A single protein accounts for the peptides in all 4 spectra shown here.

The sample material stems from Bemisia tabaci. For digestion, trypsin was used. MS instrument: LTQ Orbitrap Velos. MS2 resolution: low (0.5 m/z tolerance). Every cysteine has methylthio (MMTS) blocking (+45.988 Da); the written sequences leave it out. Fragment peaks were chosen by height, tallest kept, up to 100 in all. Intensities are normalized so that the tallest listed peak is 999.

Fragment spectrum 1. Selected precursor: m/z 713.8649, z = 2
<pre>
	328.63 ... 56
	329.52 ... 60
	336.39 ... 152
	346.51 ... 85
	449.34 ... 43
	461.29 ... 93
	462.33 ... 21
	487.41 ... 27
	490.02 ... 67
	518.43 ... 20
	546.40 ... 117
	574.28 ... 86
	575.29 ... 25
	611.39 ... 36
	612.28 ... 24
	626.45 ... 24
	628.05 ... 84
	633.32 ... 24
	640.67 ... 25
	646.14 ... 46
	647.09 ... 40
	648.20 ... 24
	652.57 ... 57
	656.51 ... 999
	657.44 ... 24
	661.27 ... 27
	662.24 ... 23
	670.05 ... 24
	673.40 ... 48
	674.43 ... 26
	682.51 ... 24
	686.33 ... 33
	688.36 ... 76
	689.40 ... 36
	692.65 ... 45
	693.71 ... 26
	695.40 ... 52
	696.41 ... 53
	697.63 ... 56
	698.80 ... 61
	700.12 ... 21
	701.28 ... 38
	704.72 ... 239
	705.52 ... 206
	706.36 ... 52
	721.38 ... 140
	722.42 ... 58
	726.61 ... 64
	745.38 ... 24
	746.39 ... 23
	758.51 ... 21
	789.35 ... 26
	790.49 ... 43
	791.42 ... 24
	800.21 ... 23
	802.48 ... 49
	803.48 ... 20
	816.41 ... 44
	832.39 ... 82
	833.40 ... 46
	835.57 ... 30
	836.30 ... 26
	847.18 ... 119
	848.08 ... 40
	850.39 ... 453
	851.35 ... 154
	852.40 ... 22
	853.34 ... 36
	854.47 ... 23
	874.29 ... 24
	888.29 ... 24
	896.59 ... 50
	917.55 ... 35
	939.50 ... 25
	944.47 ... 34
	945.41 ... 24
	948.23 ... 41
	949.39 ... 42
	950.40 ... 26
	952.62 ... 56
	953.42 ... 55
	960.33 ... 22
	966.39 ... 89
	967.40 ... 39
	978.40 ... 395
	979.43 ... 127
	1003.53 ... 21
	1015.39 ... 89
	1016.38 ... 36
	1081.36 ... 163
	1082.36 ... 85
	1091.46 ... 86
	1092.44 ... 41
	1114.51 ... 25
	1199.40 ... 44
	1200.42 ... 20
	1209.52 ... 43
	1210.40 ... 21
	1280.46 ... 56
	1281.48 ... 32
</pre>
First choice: DGYLKEFLDQAK (confident, 99%)
Fragment annotation: 461.29 -> y_4; 574.28 -> y_5; 721.38 -> y_6; 850.39 -> y_7; 978.40 -> y_8; 1091.46 -> y_9; 546.40 -> y_9^2+; 628.05 -> y_10^2+; 656.51 -> y_11^2+; 853.34 -> b_7; 966.39 -> b_8; 1081.36 -> b_9; 1209.52 -> b_10; 1280.46 -> b_11; 832.39 -> y_7-18; 688.36 -> b_6-18; 836.30 -> b_7-17; 949.39 -> b_8-17; 704.72 -> prec-18^2+; 462.33 -> y_4 13C; 575.29 -> y_5 13C; 722.42 -> y_6 13C; 851.35 -> y_7 13C; 854.47 -> b_7 13C; 950.40 -> b_8-17 13C; 967.40 -> b_8 13C; 979.43 -> y_8 13C; 1082.36 -> b_9 13C; 1092.44 -> y_9 13C; 1210.40 -> b_10 13C; 1281.48 -> b_11 13C

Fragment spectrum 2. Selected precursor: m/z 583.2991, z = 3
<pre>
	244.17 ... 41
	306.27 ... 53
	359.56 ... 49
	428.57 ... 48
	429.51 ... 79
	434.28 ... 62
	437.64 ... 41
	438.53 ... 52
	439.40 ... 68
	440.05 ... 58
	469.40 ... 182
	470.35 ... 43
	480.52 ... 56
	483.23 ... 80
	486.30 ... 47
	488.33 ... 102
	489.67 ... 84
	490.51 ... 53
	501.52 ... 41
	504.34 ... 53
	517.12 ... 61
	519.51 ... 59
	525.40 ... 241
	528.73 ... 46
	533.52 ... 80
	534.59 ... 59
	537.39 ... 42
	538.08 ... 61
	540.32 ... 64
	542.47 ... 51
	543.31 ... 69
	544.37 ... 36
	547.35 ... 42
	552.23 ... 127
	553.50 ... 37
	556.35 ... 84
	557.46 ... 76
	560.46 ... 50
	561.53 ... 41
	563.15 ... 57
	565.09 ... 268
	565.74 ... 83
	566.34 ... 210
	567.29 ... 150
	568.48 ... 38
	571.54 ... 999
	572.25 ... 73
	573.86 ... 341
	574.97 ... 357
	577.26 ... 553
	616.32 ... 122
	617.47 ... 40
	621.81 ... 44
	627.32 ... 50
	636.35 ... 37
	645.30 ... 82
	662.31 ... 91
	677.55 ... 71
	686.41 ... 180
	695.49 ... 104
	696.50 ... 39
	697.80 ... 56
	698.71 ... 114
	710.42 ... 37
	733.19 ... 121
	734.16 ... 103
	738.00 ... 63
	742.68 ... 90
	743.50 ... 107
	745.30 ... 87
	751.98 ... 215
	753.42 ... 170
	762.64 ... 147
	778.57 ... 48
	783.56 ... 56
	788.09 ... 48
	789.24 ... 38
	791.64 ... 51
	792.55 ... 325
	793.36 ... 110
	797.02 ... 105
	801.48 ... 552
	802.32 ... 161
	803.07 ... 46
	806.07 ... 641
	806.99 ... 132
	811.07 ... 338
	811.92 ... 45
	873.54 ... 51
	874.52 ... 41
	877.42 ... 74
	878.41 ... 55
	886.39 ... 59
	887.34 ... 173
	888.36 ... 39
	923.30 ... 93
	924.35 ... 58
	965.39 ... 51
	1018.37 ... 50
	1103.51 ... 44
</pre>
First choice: HSEYKTEQEKEIVK (confident, 99%)
Fragment annotation: 488.33 -> y_4; 745.30 -> y_6; 873.54 -> y_7; 1103.51 -> y_9; 552.23 -> y_9^2+; 762.64 -> y_12^2+; 806.07 -> y_13^2+; 517.12 -> b_4; 645.30 -> b_5; 695.49 -> b_11^2+; 751.98 -> b_12^2+; 801.48 -> b_13^2+; 753.42 -> y_12-18^2+; 797.02 -> y_13-18^2+; 627.32 -> b_5-18; 686.41 -> b_11-18^2+; 792.55 -> b_13-18^2+; 616.32 -> y_5 or y_10^2+; 577.26 -> prec-18^3+

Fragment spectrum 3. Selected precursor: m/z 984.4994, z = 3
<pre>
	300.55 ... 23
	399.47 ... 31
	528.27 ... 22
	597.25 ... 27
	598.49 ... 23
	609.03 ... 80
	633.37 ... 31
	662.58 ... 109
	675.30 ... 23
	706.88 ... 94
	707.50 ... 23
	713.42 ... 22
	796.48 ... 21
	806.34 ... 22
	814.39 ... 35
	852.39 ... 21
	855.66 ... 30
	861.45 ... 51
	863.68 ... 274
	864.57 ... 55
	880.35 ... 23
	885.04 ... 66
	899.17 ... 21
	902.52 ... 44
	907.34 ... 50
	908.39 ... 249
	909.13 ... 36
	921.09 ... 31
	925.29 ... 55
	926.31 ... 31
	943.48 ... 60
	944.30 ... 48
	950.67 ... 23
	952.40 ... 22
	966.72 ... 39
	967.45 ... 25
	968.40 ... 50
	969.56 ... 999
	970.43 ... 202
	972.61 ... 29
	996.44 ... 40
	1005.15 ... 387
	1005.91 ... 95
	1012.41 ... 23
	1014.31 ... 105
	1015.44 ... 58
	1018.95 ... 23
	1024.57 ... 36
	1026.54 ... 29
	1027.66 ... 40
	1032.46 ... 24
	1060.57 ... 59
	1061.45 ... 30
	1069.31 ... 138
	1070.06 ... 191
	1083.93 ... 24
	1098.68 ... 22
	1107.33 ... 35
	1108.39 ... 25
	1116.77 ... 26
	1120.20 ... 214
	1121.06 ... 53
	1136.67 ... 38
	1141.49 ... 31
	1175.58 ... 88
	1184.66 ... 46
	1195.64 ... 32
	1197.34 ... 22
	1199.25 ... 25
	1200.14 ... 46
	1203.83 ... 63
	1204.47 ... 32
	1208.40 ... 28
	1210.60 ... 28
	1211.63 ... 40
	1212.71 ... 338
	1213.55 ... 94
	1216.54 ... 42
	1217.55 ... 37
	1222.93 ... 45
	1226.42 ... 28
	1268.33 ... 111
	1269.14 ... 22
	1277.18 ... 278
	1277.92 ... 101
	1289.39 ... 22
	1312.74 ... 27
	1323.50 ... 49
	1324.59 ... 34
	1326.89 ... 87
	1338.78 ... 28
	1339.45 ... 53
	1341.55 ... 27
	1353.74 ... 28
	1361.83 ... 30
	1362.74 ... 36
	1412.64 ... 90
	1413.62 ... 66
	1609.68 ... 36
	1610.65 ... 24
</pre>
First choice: DIAVEGQTEAPDPTDPVPYHFIALVEK (fairly confident, 90%)
Fragment annotation: 1216.54 -> y_10; 1412.64 -> y_12; 706.88 -> y_12^2+; 863.68 -> y_15^2+; 921.09 -> y_16^2+; 969.56 -> y_17^2+; 1005.15 -> y_18^2+; 1069.31 -> y_19^2+; 1120.20 -> y_20^2+; 1212.71 -> y_22^2+; 1277.18 -> y_23^2+; 1326.89 -> y_24^2+; 528.27 -> b_5; 814.39 -> b_8; 1014.31 -> b_10; 1226.42 -> b_12; 1323.50 -> b_13; 662.58 -> b_13^2+; 925.29 -> b_9-18; 1208.40 -> b_12-18; 1175.58 -> y_21-17^2+ or y_21-18^2+; 1268.33 -> y_23-18^2+ or y_23-17^2+; 1015.44 -> b_10 13C; 1217.55 -> y_10 13C; 1324.59 -> b_13 13C; 1413.62 -> y_12 13C

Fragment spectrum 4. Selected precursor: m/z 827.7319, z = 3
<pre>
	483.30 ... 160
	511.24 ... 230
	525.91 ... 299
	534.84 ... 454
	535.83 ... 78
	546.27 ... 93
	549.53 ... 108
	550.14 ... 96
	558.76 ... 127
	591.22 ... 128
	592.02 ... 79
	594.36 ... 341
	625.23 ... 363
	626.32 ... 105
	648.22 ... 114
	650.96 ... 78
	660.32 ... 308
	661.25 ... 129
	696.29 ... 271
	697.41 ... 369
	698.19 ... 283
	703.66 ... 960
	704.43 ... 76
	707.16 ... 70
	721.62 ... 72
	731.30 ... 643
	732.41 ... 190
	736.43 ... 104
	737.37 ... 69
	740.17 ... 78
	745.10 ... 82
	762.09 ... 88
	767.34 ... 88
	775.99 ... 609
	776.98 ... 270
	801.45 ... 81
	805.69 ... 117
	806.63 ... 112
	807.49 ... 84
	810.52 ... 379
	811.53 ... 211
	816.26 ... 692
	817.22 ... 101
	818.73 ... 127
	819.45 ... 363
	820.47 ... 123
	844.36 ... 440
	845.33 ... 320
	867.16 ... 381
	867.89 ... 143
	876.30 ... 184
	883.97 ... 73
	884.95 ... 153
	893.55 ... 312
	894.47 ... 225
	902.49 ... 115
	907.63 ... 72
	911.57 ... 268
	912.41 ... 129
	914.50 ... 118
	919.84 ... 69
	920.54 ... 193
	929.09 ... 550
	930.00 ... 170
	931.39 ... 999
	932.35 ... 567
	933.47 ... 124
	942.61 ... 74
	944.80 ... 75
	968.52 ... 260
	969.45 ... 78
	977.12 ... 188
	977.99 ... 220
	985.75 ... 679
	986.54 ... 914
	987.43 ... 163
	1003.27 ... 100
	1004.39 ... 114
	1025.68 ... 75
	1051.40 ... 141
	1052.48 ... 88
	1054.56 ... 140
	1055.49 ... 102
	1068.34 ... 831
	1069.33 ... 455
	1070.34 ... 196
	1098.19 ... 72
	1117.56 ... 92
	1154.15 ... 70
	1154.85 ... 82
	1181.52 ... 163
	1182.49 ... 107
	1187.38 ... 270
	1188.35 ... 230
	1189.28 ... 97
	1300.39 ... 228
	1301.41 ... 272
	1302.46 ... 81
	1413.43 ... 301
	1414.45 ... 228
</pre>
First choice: [Gln->pyro-Glu]-QYVHNACGTIALIHSLANNQER (confident, 99%)
Fragment annotation: 546.27 -> y_4; 660.32 -> y_5; 731.30 -> y_6; 844.36 -> y_7; 931.39 -> y_8; 1068.34 -> y_9; 534.84 -> y_9^2+; 1181.52 -> y_10; 591.22 -> y_10^2+; 740.17 -> y_13^2+; 893.55 -> y_16^2+; 929.09 -> y_17^2+; 985.75 -> y_18^2+; 1054.56 -> y_19^2+; 703.66 -> y_19^3+; 511.24 -> b_4; 625.23 -> b_5; 696.29 -> b_6; 1003.27 -> b_9; 558.76 -> b_10^2+; 1187.38 -> b_11; 594.36 -> b_11^2+; 650.96 -> b_12^2+; 707.16 -> b_13^2+; 775.99 -> b_14^2+; 911.57 -> b_17^2+; 968.52 -> b_18^2+; 1025.68 -> b_19^2+; 1154.15 -> b_21^2+; 1051.40 -> y_9-17; 919.84 -> y_17-18^2+; 626.32 -> b_5 13C; 661.25 -> y_5 13C; 732.41 -> y_6 13C; 932.35 -> y_8 13C; 1052.48 -> y_9-17 13C; 1069.33 -> y_9 13C; 1182.49 -> y_10 13C; 1188.35 -> b_11 13C

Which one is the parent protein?
Ubiquitin carboxyl-terminal hydrolase (BEMITA_LOCUS9806, A0A9P0C5Y3).

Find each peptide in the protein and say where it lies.
HSEYKTEQEKEIVK (59-72), QYVHNACGTIALIHSLANNQER (86-107), DGYLKEFLDQAK (112-123), DIAVEGQTEAPDPTDPVPYHFIALVEK (146-172).

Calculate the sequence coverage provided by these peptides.
75 out of 227 residues (33%).